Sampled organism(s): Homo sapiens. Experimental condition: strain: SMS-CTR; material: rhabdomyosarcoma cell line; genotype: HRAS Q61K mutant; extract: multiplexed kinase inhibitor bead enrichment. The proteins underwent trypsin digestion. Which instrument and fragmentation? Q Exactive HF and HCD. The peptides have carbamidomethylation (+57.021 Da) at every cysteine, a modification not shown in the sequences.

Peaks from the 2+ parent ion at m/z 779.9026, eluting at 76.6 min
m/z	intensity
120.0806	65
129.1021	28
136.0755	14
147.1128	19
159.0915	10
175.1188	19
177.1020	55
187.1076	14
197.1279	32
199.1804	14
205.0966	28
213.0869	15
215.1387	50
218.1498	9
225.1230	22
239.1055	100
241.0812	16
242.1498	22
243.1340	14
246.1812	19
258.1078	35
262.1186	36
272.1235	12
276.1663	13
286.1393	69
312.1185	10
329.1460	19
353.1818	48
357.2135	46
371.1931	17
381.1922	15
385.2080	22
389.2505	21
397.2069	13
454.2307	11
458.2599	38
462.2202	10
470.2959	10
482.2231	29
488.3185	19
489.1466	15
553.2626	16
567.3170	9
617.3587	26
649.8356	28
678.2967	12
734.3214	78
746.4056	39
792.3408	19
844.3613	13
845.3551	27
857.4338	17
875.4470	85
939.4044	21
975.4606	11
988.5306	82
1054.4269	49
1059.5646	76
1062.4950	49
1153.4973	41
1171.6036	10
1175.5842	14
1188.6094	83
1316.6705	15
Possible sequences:
#1 ELQEALEEEVLTR, 99%
Precursor mass error: +1.3 ppm | Matched intensity: 39% | Bonds covered: 11 of 12 | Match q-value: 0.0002 | Organism: Homo sapiens | Measured neutral mass: 1557.791 Da
Ions assigned:
- 175.1188: y1
- 276.1663: y2
- 389.2505: y3
- 488.3185: y4
- 617.3587: y5
- 746.4056: y6
- 875.4470: y7
- 988.5306: y8
- 1059.5646: y9
- 1188.6094: y10
- 1316.6705: y11
- 243.1340: b2
- 371.1931: b3
- 857.4338: y7-H2O
- 649.8356: y11-H2O++
- 225.1230: b2-H2O
- 353.1818: b3-H2O
- 482.2231: b4-H2O
- 553.2626: b5-H2O
- 215.1387: a2
- 329.1460: int QEA